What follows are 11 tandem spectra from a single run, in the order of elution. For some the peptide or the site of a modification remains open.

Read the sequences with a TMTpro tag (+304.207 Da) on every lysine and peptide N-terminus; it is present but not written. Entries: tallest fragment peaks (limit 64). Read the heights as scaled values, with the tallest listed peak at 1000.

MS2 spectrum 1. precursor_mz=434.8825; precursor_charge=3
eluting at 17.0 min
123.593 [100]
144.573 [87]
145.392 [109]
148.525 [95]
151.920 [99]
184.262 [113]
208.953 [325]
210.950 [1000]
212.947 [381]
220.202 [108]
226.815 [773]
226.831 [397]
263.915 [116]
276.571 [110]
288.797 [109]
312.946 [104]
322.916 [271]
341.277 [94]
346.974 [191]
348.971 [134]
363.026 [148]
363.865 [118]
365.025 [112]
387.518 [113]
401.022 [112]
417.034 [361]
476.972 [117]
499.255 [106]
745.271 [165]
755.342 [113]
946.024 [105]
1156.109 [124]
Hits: no reliable match

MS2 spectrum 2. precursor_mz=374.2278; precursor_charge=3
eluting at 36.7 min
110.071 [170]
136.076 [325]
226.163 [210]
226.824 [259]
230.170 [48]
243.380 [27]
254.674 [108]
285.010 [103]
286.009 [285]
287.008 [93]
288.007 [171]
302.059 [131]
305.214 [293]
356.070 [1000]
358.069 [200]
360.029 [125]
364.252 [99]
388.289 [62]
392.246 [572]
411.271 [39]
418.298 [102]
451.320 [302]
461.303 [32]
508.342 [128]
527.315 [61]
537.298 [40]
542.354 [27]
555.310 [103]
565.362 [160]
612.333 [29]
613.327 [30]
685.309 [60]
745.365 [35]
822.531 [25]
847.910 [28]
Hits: unidentified

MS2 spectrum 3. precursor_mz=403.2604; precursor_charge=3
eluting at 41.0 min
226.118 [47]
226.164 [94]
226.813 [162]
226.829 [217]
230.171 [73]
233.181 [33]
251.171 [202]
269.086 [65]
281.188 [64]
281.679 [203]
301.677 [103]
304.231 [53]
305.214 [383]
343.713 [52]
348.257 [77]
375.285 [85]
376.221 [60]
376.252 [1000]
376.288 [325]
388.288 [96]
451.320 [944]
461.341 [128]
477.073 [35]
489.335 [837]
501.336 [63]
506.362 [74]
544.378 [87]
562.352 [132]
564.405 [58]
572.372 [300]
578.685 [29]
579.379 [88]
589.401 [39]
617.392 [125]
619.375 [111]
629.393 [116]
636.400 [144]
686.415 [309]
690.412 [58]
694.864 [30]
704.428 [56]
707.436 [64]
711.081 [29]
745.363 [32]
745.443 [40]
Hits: unidentified

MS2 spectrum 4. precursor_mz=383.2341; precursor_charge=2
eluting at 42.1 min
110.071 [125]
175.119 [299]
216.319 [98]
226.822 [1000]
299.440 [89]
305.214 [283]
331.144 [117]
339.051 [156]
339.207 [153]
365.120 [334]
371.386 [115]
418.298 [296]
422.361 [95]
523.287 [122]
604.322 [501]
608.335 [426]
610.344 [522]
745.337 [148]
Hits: none found

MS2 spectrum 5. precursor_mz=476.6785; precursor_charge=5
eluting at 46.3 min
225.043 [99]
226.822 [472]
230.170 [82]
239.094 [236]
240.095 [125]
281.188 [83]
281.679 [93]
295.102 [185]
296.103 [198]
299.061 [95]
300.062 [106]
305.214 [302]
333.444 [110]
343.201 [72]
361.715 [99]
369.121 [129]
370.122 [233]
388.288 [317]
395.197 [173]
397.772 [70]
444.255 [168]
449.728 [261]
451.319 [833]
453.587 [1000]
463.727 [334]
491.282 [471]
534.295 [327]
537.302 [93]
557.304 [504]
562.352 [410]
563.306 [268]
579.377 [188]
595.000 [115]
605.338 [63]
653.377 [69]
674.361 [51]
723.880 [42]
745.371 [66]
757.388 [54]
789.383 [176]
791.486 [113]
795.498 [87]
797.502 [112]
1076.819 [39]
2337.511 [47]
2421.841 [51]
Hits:
* TMHDHKIESLQK	0.99
Monoisotopic mass: 2378.3562 Da
Precursor error: -0.0 ppm
Bond coverage: 10 of 11
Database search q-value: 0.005
Interpreted peaks:
  281.679 y2-NH3(2+)
  305.214 whole tag
  395.197 b4(2+)
  451.319 y1
  453.587 b6(3+)
  463.727 b5(2+)
  491.282 b7(3+)
  534.295 b8(3+)
  537.302 b2
  562.352 y2-NH3
  563.306 b9(3+)
  579.377 y2
  674.361 b3
  789.383 b4

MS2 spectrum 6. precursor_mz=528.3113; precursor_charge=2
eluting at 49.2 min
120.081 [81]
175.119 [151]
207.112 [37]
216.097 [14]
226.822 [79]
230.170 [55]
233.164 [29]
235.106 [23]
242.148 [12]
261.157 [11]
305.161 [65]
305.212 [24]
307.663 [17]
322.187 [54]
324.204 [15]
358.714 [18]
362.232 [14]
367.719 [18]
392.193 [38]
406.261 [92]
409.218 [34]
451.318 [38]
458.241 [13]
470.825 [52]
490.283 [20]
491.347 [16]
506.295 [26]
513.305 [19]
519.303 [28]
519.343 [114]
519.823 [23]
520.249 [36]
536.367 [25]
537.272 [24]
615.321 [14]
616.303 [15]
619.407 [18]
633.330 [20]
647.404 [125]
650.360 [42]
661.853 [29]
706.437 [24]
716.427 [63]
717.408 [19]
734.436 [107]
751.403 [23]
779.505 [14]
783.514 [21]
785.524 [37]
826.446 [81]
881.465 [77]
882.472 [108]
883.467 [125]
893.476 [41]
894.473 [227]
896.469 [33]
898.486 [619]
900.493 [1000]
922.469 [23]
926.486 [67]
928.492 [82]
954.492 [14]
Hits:
* TIGAYAR	0.30
Interpreted peaks:
  175.119 y1
  305.212 whole tag
  392.193 y3-NH3
  406.261 b1
  409.218 y3
  491.347 a2
  519.303 precursor-H2O(2+)
  519.343 b2
  520.249 y5-NH3
  537.272 y5
  619.407 a4
  633.330 y6-NH3
  647.404 b4
  650.360 y6

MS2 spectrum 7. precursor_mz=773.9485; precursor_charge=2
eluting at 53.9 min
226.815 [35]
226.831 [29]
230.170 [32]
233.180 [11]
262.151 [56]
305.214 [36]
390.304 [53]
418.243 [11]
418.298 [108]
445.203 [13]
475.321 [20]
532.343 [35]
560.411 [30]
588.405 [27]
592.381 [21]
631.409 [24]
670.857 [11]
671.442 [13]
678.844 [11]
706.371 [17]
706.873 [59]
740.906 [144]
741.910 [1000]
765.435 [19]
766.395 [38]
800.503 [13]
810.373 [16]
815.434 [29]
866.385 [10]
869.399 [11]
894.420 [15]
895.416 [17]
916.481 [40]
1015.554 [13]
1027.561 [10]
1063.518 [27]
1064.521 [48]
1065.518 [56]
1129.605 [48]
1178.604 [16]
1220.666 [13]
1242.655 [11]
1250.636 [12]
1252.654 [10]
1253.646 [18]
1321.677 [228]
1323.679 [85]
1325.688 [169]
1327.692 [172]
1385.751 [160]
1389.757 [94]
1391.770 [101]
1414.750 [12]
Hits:
* LNVTGPATASGVR	0.75
Interpreted peaks:
  305.214 whole tag
  390.304 a1
  418.243 y4
  418.298 b1
  532.343 b2
  631.409 b3
  765.435 precursor-NH3(2+)
  815.434 y9
  916.481 y10
  1015.554 y11
  1129.605 y12

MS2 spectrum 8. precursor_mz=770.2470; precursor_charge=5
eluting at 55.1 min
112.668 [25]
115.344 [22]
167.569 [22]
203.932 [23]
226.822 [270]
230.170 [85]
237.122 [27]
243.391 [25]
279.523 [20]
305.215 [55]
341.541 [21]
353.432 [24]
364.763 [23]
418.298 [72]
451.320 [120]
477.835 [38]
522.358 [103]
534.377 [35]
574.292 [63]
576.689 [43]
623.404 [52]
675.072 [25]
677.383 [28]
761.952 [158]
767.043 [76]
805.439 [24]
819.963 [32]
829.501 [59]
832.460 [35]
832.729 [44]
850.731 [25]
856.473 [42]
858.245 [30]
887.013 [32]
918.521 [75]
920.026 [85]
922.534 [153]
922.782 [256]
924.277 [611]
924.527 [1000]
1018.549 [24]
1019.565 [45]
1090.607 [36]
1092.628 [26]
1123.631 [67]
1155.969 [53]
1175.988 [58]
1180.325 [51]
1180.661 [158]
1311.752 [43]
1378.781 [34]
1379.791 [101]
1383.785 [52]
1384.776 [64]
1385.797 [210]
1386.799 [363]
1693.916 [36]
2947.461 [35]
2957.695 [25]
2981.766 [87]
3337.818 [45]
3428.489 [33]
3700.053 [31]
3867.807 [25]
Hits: not identified
Some peaks fit a peptide that may have been co-isolated: LSNGELTAK (2+), giving y1 451.320, y2 522.358, y3 623.404, b5 805.439, b6 918.521, b7 1019.565, b8 1090.607, y8 1123.631

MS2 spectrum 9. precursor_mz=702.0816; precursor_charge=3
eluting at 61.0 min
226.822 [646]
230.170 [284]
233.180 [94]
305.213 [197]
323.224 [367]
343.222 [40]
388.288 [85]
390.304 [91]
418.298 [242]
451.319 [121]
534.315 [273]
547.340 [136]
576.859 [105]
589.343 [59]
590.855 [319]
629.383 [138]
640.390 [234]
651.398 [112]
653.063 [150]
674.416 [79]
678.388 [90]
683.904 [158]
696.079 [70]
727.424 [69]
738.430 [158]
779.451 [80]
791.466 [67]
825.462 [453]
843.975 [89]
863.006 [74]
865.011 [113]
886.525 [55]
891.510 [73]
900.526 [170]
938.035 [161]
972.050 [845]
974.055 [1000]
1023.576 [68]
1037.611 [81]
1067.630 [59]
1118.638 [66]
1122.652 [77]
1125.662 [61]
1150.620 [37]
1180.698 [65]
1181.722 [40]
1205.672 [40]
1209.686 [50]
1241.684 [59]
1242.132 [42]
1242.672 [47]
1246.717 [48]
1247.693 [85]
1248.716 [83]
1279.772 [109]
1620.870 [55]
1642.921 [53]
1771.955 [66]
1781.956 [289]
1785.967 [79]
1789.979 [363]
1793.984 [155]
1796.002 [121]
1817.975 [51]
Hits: unidentified

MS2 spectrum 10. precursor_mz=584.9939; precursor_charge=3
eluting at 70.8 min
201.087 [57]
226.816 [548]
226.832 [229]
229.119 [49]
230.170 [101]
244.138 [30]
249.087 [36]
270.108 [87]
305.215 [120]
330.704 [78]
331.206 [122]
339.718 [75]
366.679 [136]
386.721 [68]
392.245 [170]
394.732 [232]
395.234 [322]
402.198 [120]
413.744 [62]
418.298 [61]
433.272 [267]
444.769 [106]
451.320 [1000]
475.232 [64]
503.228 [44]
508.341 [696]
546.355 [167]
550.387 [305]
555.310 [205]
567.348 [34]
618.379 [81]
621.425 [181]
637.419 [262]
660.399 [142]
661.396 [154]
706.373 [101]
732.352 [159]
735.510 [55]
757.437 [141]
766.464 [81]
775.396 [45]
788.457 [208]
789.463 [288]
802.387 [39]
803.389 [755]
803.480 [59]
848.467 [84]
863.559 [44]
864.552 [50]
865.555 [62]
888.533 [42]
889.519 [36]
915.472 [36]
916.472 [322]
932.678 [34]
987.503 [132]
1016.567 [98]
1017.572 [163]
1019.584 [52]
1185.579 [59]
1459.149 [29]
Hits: unknown

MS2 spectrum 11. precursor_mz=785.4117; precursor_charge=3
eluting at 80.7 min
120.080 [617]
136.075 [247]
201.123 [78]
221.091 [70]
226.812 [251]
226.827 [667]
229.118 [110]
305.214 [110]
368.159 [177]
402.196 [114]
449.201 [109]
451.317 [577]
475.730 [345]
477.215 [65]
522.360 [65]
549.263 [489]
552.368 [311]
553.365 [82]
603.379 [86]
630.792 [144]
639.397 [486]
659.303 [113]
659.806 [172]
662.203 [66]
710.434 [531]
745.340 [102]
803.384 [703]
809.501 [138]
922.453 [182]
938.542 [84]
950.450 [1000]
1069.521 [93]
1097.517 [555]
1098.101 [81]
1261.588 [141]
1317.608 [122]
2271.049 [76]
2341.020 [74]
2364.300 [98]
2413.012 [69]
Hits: none found

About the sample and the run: The sample was prepared from Bdellovibrio bacteriovorus HD100. Experimental condition: strain: HD100 and K-12 MG1655; material: cell pellet; genotype: wild type; medium: Ca/HEPES buffer. Enzyme used for proteolysis: trypsin. Instrument of acquisition: Orbitrap Fusion Lumos.